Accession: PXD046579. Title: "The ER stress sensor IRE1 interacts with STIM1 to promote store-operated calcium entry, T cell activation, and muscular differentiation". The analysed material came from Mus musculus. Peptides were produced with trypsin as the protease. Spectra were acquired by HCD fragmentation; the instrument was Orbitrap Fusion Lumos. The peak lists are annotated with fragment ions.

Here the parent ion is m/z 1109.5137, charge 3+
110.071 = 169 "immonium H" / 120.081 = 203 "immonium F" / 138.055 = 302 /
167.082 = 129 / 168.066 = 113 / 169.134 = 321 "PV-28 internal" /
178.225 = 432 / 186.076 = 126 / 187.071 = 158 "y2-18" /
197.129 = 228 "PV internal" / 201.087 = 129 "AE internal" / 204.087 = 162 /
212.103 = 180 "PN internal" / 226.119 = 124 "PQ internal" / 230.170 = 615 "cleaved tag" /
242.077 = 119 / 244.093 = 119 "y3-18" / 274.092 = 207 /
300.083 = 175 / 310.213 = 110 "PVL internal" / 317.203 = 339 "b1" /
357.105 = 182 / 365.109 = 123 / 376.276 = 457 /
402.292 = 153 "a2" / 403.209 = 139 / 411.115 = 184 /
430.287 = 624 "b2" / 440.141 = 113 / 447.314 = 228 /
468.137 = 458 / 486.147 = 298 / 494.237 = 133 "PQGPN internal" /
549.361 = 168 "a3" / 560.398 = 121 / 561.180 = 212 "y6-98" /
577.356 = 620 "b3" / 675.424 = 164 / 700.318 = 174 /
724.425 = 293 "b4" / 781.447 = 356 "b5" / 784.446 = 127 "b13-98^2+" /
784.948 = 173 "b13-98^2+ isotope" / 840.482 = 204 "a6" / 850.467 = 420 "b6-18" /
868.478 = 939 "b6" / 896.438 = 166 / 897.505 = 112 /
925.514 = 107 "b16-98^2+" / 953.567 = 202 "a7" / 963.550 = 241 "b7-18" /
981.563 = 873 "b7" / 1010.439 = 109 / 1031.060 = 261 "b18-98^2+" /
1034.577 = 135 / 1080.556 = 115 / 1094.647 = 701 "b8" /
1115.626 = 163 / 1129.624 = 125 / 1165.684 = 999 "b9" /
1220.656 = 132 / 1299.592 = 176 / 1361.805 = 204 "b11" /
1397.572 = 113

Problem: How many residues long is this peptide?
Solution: The peptide is 29 residues long.

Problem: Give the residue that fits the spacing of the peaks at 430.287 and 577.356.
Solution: The two peaks differ by 147.069; this matches phenylalanine (F), residue mass 147.068.

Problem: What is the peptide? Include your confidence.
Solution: [+229.1629]-SLFFGSILAPVHS[+79.9663]PQGPNPVLAEDS[+79.9663]DGEG - almost certain, 99%

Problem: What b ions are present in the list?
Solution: b1, b2, b3, b4, b5, b6, b7, b8, b9 and b11.

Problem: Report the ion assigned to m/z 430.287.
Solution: m/z 430.287 is b2: the first 2 residues (SL), charge 1+.

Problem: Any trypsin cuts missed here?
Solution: None were missed.